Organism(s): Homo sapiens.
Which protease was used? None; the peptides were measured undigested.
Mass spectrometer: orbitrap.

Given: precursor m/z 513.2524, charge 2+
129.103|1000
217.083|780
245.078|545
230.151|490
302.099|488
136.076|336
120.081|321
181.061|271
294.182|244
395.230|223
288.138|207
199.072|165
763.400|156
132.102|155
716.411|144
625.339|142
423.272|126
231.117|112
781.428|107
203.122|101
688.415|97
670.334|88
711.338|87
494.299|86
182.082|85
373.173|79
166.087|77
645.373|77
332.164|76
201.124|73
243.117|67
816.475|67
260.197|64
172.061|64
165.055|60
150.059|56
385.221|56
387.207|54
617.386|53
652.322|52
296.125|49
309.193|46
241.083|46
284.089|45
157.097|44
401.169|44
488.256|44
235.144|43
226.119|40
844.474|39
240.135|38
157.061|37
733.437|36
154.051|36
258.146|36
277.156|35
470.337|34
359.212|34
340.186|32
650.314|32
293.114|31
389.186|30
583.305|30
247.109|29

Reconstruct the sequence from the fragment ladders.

The uncharged mass of the precursor at m/z 513.2524 (2+) is 1024.490 Da.

y ions read from the C-terminal end; the starting point is water plus a proton (19.018):
y1 166.087: +147.069 = F
y2 294.182: +128.095 = K
y3 395.230: +101.048 = T
y4 494.299: +99.069 = V
y5 625.339: +131.040 = M
y 781.428: +156.089 = tentatively R, or G + V, order unknown
MH+ - last y ion: 244.07 = tentatively D + E, or M(+15.99) + P, order unknown

In the b series, reading runs from the N-terminus and begins at a proton (1.007):
b2 245.078: +244.071 = tentatively D + E, or M(+15.99) + P, order unknown
b3 302.099: +57.021 = G
b4 401.169: +99.070 = V

Reading, N- to C-terminus: <gap 244.071>GVMVTKF (unresolved stretches are given as masses).

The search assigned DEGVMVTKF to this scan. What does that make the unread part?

244.071 = DE (calculated 244.070)
The peptide's calculated mass is 1024.490 Da.

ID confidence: 99%
Fragment ions:
imm(F): 120.081
y1+: 166.087
a2+: 217.083
b2+: 245.078
y2-NH3+: 277.156
b3-H2O+: 284.089
int(GVM): 288.138
y2+: 294.182
b3+: 302.099
int(MVT): 332.164
a4+: 373.173
int(GVMV): 387.207
y3+: 395.230
b4+: 401.169
y4+: 494.299
y5+: 625.339
y7+: 781.428